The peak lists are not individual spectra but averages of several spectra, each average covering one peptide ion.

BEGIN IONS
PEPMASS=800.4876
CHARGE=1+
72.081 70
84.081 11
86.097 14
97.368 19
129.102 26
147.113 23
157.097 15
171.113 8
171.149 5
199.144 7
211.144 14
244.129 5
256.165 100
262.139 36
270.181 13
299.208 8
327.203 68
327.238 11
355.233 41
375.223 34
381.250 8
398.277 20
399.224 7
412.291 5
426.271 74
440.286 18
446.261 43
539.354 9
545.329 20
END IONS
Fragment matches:
mz,ion
72.081,V immonium
84.081,K-NH3 immonium
86.097,L/I immonium
129.102,a2
147.113,y1
157.097,b2
171.113,int VA
171.149,int VV-CO
199.144,int VV
244.129,y2-H2O
256.165,b3
262.139,y2
270.181,int VVA
327.238,a4
355.233,b4
375.223,y3
398.277,a5
399.224,int VAID
426.271,b5
446.261,y4
539.354,b6
545.329,y5
Sequence: GVVVAIDK (almost certain, 99%)
Molecular formula: C36H65N9O11; Share of listed intensity explained: 81%; Cleavages seen: 6 of 7; Taxon: Escherichia coli; Order not fixed by the main ion series: G1-V2

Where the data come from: The sample comes from Escherichia coli. The technique used to fragment the peptides was HCD.